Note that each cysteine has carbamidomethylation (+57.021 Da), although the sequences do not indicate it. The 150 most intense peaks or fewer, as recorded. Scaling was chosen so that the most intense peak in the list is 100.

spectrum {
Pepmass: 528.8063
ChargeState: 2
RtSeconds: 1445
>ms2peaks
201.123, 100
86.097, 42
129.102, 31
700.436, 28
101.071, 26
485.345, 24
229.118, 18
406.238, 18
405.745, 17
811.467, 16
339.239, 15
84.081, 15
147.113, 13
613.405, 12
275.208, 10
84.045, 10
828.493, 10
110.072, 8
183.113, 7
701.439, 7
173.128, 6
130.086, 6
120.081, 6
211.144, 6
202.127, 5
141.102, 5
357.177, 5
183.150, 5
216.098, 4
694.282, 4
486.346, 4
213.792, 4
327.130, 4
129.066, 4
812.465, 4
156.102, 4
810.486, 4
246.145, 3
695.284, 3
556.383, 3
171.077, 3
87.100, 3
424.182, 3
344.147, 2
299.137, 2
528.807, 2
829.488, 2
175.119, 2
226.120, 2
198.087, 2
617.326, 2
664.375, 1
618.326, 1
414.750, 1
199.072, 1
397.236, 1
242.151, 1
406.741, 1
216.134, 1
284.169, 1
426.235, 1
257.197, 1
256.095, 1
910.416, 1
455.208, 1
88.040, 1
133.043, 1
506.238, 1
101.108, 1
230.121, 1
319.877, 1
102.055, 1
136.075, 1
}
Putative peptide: DIQSGAPLKK
Estimated probability: 99%
Modifications: none | Molecular formula: C46H81N13O15 | Monoisotopic mass: 1055.5975 Da | Cleavages seen: 7 of 9 | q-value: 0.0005 | Taxon: Dreissena polymorpha | Order taken from the database: D1-I2, P7-L8
Ions assigned:
84.05 immonium Q-NH3
84.08 immonium K-NH3
86.10 immonium L/I
87.10 immonium L/I isotope
88.04 a1
101.07 immonium Q
101.11 immonium K
129.07 GA internal
129.10 y1-H2O
130.09 y1-NH3
147.11 y1
183.15 PL-CO internal
198.09 QS-H2O internal
201.12 a2
202.13 a2 isotope
211.14 PL internal
216.10 QS internal
226.12 GAP internal
229.12 b2
230.12 b2 isotope
242.15 IQ internal
257.20 y2-H2O
275.21 y2
339.24 PLK internal
357.18 b3
405.75 y8-H2O 2+
406.24 y8-NH3 2+
406.74 y8-NH3 2+ isotope
414.75 y8 2+
485.35 y4
486.35 y4 isotope
528.81 precursor 2+
556.38 y5
613.41 y6
700.44 y7
701.44 y7 isotope
810.49 y8-H2O
811.47 y8-NH3
812.47 y8-NH3 isotope
828.49 y8

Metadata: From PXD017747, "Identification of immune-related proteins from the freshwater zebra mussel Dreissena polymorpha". The sample derives from Dreissena polymorpha. Digested with trypsin. Data were collected on Q Exactive HF.